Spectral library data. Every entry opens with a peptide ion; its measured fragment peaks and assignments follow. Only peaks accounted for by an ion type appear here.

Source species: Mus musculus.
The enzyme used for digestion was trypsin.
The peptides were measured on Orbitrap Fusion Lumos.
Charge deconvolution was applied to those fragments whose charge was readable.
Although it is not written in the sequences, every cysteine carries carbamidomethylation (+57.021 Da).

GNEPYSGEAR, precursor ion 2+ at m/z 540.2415
779.368:1000 y7
682.316:184 y6
519.256:147 y5
432.216:128 y4
390.187:275 y7²⁺
301.115:158 b3
284.087:128 b3-NH3
246.157:155 y2
175.119:150 y1
172.071:270 b2
Probability correct: 99%